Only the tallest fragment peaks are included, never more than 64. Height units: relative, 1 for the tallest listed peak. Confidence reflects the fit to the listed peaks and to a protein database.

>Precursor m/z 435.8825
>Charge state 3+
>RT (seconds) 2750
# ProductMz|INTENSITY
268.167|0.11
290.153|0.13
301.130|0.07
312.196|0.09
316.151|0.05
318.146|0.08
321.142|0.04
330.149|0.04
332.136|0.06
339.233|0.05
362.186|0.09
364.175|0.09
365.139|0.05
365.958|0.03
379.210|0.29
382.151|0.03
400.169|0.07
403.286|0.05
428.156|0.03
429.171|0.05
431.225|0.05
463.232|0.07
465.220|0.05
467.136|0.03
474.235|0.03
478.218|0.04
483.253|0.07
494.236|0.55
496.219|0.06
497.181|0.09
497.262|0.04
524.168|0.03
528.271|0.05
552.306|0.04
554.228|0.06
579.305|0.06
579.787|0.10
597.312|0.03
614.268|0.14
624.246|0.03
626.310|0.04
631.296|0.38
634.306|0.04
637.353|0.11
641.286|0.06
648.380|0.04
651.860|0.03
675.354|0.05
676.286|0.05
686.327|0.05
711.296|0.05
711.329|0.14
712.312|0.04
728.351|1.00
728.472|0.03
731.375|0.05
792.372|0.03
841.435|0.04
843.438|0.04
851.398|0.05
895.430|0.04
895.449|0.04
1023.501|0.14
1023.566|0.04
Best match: FYT[-18.0106]AIPHDFGR
Confidence in the match: 85%
Competing matches: none
Modifications: dehydration on T3; Explained intensity: 56%; Cleavages seen: 6 of 10; Precursor neutral mass: 1304.626 Da
Fragment annotation:
268.17,T[-18.0106]AI internal
316.15,y(5)^2
318.15,YT[-18.0106]A internal
362.19,y(3)-NH3
379.21,y(3)
463.23,IPHD internal
465.22,b(4)
494.24,y(4)
579.79,y(10)^2
614.27,y(5)-NH3
631.30,y(5)
675.35,b(6)
711.33,y(6)-NH3
728.35,y(6)
841.44,y(7)
895.45,y(8)-NH3

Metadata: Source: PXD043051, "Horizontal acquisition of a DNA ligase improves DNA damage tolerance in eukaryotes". The sample derives from Adineta vaga. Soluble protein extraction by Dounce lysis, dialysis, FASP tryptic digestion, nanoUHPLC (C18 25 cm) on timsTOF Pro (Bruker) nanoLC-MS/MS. Sample details: material: whole animal soluble protein extract. The protease here was trypsin. The experiment used timsTOF Pro as its mass spectrometer.